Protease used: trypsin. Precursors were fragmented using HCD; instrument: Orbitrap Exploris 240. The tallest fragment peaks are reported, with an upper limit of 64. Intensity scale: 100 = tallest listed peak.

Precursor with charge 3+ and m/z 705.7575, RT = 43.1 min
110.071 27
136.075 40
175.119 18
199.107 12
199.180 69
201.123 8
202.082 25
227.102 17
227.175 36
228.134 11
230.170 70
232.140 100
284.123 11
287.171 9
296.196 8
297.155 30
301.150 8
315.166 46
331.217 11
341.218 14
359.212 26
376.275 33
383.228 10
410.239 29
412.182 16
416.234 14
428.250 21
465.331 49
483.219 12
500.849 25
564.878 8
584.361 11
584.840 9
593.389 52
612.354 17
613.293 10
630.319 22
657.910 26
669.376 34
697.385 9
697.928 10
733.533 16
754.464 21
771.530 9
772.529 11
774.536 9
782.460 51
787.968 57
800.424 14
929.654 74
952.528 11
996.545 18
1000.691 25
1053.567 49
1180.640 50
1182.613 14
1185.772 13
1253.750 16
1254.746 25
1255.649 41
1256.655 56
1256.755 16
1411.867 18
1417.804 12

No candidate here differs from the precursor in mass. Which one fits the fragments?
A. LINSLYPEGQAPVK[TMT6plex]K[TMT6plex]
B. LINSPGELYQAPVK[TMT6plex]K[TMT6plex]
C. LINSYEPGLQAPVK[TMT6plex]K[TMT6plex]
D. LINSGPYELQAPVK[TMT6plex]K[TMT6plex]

Option A, LINSLYPEGQAPVK[TMT6plex]K[TMT6plex]. Number of matched b and y ions: 15 for A, 10 for B, 10 for C and 10 for D.

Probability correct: 99%
Annotated peaks: 136.075 immonium Y; 199.180 a2; 227.175 b2; 230.170 intact tag; 284.123 PEG internal; 297.155 QAP internal; 315.166 INS internal; 341.218 b3; 376.275 y1; 410.239 b4-H2O; 412.182 PEGQ internal; 428.250 b4; 465.331 y4 2+; 483.219 PEGQA internal; 500.849 y5 2+; 564.878 y6 2+; 593.389 y7 2+; 657.910 y8 2+; 697.928 y9-NH3 2+; 733.533 y2; 787.968 y10 2+; 929.654 y4; 1000.691 y5; 1185.772 y7; 1411.867 y9